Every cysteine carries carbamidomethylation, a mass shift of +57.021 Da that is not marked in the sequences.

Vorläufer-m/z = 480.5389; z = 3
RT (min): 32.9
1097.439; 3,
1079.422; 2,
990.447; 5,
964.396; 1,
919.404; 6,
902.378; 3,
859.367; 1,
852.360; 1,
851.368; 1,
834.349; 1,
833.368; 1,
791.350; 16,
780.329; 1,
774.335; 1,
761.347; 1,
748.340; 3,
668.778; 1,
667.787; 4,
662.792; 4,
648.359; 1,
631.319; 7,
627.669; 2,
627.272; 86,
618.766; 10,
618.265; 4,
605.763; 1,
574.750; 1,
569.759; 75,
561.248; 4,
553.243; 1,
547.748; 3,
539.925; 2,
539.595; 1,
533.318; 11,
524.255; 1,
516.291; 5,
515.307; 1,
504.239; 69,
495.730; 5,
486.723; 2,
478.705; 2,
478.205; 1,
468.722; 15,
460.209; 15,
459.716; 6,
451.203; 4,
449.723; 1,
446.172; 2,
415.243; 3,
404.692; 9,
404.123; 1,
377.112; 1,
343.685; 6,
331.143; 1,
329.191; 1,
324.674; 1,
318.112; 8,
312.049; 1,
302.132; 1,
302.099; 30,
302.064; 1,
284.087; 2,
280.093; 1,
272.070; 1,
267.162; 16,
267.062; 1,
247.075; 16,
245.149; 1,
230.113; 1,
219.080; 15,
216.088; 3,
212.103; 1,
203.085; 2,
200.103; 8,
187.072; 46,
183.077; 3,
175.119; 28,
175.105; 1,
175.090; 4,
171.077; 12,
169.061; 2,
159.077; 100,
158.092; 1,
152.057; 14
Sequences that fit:
- DADMAQCDTTRR (99%)
Elemental formula: C53H90N20O23S2 | Theoretical neutral mass: 1438.5929 Da | Intensity explained: 86% | Cleavages seen: 9 of 11 | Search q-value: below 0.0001 | Residues whose order the peaks leave open: T9-R11
Peaks accounted for: y1-NH3 158.092; a2 159.077; b2-H2O 169.061; int MA-CO 175.090; y1 175.119; b2 187.072; int AQ 200.103; int MA 203.085; int DM-CO 219.080; int DM 247.075; y4++ 267.162; b3-H2O 284.087; b3 302.099; int ADM 318.112; y5++ 324.674; int MAQ 331.143; int CDT 377.112; int QCD 404.123; y6++ 404.692; y3-NH3 415.243; int DMAQ 446.172; y7-H2O++ 459.716; y7-NH3++ 460.209; y7++ 468.722; y8-NH3++ 495.730; y8++ 504.239; y4-H2O 515.307; y4-NH3 516.291; y4 533.318; y9-NH3++ 561.248; y9++ 569.759; y10-H2O++ 618.265; y10-NH3++ 618.766; y10++ 627.272; y5-NH3 631.319; y11++ 662.792; y6-NH3 791.350; y7-NH3 919.404; y8-NH3 990.447

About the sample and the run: Species listed for the study: Alteromonas macleodii and Ruegeria pomeroyi DSS-3. The sample: strain: DSS-3; material: cells; medium: glucose + acetate. Protease: trypsin. The mass spectrometer used for acquisition was Orbitrap Fusion.